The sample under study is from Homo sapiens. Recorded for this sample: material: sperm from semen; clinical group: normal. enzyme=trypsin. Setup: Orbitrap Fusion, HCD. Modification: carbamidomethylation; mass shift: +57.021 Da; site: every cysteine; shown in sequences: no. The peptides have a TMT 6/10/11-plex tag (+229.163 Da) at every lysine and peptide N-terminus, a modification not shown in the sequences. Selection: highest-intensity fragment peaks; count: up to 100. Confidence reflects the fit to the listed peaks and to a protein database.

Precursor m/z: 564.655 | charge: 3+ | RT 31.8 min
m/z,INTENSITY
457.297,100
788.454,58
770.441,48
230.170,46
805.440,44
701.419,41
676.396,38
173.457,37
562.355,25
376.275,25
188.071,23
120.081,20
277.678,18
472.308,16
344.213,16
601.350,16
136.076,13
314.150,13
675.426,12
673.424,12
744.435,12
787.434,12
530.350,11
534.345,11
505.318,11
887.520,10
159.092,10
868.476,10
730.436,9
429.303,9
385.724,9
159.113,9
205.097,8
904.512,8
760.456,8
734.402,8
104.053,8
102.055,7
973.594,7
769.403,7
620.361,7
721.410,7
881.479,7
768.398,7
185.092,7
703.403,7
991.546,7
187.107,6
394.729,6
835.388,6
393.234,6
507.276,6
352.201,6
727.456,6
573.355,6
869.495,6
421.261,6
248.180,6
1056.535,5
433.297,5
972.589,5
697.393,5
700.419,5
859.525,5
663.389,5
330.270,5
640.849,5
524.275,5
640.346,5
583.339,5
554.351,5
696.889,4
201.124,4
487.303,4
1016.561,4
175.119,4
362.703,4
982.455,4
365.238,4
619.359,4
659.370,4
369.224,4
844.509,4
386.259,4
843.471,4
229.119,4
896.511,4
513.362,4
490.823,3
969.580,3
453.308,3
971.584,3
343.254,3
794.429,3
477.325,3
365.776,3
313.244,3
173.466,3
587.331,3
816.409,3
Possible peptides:
- NLPFSVENKW (99%)
Modified residues: only the fixed ones
Monoisotopic mass: 1690.9448 Da
Backbone bonds with an ion: 9 of 9
From protein: Cytochrome c oxidase subunit 7C, mitochondrial (COX7C, P15954)
Position in protein: 26-35
Organism: Homo sapiens
Precursor neutral mass: 1690.943 Da
Cleavage: one end was not made by the enzyme
Ions assigned: {"457.297": "b2", "788.454": "b5", "770.441": "b5-H2O", "230.170": "cleaved tag", "805.440": "y4", "701.419": "b4", "676.396": "y3", "562.355": "y2", "120.081": "F immonium", "472.308": "int. NK", "344.213": "b1", "601.350": "int. ENK", "673.424": "a4", "744.435": "b9 2+", "787.434": "y4-H2O", "887.520": "b6", "159.092": "W immonium", "429.303": "a2", "159.113": "int. SV-CO", "205.097": "y1", "904.512": "y5", "760.456": "a5", "102.055": "E immonium", "991.546": "y6", "187.107": "int. SV", "700.419": "int. VENK", "859.525": "a6", "583.339": "int. ENK-H2O", "554.351": "b3", "201.124": "int. VE-CO", "1016.561": "b7", "659.370": "y3-NH3", "229.119": "int. VE"}